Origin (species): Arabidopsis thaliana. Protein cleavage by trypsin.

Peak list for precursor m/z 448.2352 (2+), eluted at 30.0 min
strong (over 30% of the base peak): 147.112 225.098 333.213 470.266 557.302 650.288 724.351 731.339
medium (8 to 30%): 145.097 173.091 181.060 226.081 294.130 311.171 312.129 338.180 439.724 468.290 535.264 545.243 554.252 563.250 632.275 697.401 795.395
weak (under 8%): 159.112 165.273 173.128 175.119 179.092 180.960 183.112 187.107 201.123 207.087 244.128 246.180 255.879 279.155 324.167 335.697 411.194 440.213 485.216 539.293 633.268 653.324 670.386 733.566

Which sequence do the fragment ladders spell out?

The precursor has m/z 448.2352 and charge 2+, which gives a neutral mass of 894.456 Da.

For the y series, read from the C-terminus and start from water plus a proton (19.018):
y1 147.112: +128.094 = K
y2 246.180: +99.068 = V
y3 333.213: +87.033 = S
y4 470.266: +137.053 = H
y5 557.302: +87.036 = S
y6 670.386: +113.084 = L/I
Intact peptide (MH+) less the final y ion: 225.08 = a gap of unknown composition

Stepping through the b ions from the N-terminus, beginning from a proton (1.007):
b 226.081: +225.074 = a gap of unknown composition
b 563.250: +337.169 = a gap of unknown composition
b 650.288: +87.038 = S
From the last b ion to the whole peptide (MH+ - H2O): 227.16 = a gap (could be K + V, in either order)

Putting the steps together: <225.074>LSHSVK. This is not a full sequence. L is written for L/I.

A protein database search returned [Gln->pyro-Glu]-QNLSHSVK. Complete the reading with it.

Gap 225.074 -> [Gln->pyro-Glu]-QN (225.075)
Total: 894.456 Da calculated, 894.456 Da from the precursor.

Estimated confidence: 0.99
What each peak is: 147.112 is y1+; 159.112 is int SV-CO; 173.128 is int LS-CO; 183.112 is int LS-H2O; 187.107 is int SV; 201.123 is int LS; 207.087 is int SH-H2O; 225.098 is int SH; 226.081 is b2+; 246.180 is y2+; 279.155 is y5++; 311.171 is a3+; 312.129 is int SHS; 324.167 is int HSV; 333.213 is y3+; 335.697 is y6++; 338.180 is int LSH; 411.194 is int SHSV; 439.724 is p-NH3++; 470.266 is y4+; 535.264 is a5+; 539.293 is y5-H2O+; 545.243 is b5-H2O+; 557.302 is y5+; 563.250 is b5+; 632.275 is b6-H2O+; 650.288 is b6+; 670.386 is y6+; 731.339 is b7-H2O+